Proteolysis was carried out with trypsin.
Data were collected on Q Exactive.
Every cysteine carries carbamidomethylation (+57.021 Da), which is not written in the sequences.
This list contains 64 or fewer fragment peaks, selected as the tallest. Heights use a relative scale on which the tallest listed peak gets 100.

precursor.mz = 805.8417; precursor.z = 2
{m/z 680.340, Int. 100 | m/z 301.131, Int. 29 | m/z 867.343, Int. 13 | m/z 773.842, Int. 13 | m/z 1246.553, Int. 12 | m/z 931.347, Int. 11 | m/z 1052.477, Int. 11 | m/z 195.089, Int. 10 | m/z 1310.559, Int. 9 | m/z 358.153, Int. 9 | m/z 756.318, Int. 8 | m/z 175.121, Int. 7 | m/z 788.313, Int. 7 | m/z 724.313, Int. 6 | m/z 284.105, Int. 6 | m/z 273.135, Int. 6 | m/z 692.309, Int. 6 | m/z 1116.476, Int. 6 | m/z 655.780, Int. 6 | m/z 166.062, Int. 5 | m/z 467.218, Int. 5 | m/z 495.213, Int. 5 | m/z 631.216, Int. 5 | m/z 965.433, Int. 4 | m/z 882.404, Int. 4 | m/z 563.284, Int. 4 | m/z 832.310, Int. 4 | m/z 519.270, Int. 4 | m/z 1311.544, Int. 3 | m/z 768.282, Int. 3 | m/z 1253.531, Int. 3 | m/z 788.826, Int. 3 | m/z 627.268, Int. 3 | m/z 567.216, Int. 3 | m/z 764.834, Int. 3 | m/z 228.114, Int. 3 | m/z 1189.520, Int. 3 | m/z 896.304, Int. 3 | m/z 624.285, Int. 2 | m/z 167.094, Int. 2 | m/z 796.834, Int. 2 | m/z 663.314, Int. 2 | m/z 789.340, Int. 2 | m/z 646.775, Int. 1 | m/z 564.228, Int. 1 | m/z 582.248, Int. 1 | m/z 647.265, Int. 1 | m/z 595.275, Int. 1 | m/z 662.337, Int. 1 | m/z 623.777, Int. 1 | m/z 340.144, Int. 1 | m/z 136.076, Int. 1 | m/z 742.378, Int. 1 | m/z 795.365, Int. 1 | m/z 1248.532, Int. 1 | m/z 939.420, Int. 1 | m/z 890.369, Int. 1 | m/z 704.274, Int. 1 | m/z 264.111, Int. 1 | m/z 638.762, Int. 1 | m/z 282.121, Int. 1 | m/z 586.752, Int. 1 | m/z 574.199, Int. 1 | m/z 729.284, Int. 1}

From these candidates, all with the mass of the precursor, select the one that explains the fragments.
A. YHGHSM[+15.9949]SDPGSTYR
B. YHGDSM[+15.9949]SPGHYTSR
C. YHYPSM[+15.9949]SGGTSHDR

It's A: YHGHSM[+15.9949]SDPGSTYR. Per candidate, the matched b and y ions number 16 for A, 9 for B and 5 for C.

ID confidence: 99%
Assignments: 175.121: y1; 680.340: y6; 795.365: y7; 882.404: y8; 1116.476: y10; 1253.531: y11; 627.268: y11^2; 1310.559: y12; 655.780: y12^2; 724.313: y13^2; 301.131: b2; 358.153: b3; 495.213: b4; 582.248: b5; 729.284: b6; 931.347: b8; 662.337: y6-18; 663.314: y6-17; 1052.477: y10-64; 1246.553: y12-64; 623.777: y12-64^2; 646.775: y12-18^2; 647.265: y12-17^2; 692.309: y13-64^2; 340.144: b3-18; 564.228: b5-18; 867.343: b8-64; 273.135: a2; 467.218: a4; 773.842: parent-64^2; 796.834: parent-18^2; 167.094: HG-28 internal; 195.089: HG internal; 264.111: GHS-18 internal; 282.121: GHS internal; 136.076: imm(Y)